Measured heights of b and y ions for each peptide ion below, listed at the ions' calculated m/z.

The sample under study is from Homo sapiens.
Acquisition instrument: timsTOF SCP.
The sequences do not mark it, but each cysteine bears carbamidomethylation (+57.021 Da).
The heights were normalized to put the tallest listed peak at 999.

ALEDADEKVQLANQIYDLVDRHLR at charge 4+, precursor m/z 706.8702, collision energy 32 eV
291.185 741 y4++
314.171 561 b3
425.262 775 y3
429.198 696 b4
454.775 719 y7++
550.267 651 b10++
581.363 281 y4
593.820 629 y9++
650.362 943 y10++
696.390 629 y5
714.391 763 y11++
763.378 618 b14++
771.413 471 y12++
795.458 719 y6
806.931 999 y13++
863.473 550 y14++
908.542 685 y7
927.503 573 y15++
971.468 326 b9
977.037 202 y16++

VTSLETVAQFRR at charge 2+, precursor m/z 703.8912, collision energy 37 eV
288.155 999 b3
401.239 461 b4
530.282 815 b5
606.347 415 y4
631.330 292 b6
776.453 599 y6
801.435 184 b8
877.500 707 y7
1006.543 891 y8

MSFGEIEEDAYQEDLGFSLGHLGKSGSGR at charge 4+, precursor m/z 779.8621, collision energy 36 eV
324.675 285 y7++
366.148 190 b3
376.194 255 y4
381.217 233 y8++
423.170 209 b4
449.746 100 y9++
463.226 361 y5
478.257 215 y10++
534.799 293 y11++
552.212 185 b5
578.315 323 y12++
591.321 73 y6
648.342 236 y7
651.849 337 y13++
665.296 133 b6
680.360 999 y14++
736.902 152 y15++
761.426 76 y8
794.339 185 b7
794.416 168 y16++
858.937 453 y17++
898.485 100 y9
922.966 136 y18++
923.382 133 b8
955.507 98 y10
1004.498 133 y19++
1038.408 30 b9
1040.016 125 y20++
1068.591 65 y11
1109.446 90 b10
1272.509 163 b11

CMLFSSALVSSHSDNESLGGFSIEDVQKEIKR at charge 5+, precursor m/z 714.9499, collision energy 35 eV
292.078 999 b2
303.214 761 y2
405.162 853 b3
416.298 173 y3
450.785 394 y7++
508.298 351 y8++
545.341 248 y4
552.231 103 b4
572.820 610 y9++
629.362 821 y10++
639.263 146 b5
672.878 335 y11++
673.436 259 y5
726.295 459 b6
746.412 286 y12++
761.837 610 b14++
774.923 427 y13++
797.332 162 b7
801.494 302 y6
803.433 454 y14++
818.858 340 b15++
859.975 292 y15++
900.562 227 y7
903.491 308 y16++
910.416 227 b8
926.896 297 b17++
1015.589 227 y8
1126.064 281 y20++
1144.632 146 y9

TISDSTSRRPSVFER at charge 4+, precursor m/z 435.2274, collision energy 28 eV
304.162 521 y2
367.695 744 y6++
417.198 648 b4
451.230 999 y3
550.298 627 y4
567.312 191 y9++
617.836 542 y10++
637.330 648 y5
661.352 96 y11++
734.383 531 y6
762.382 244 y13++

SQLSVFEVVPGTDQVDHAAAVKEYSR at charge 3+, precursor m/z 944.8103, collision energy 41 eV
216.098 728 b2
329.182 491 b3
416.214 449 b4
425.214 999 y3
515.282 406 b5
554.257 347 y4
566.299 508 y10++
662.351 186 b6
682.352 85 y5
737.376 474 y13++
781.420 288 y6
791.393 220 b7
794.889 525 y14++
845.413 423 y15++
852.457 415 y7
890.462 372 b8
922.450 965 y17++
923.495 161 y8
971.984 762 y18++
989.530 415 b9
1131.591 161 y10
1487.738 76 b14

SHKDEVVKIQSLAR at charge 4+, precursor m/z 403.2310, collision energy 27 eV
225.098 420 b2
246.156 819 y2
353.193 739 b3
359.240 609 y3
408.259 729 y7++
446.272 999 y4
457.793 759 y8++
468.220 919 b4
574.331 709 y5
597.263 709 b5
687.415 410 y6
696.331 350 b6
795.400 400 b7
815.510 869 y7
914.578 400 y8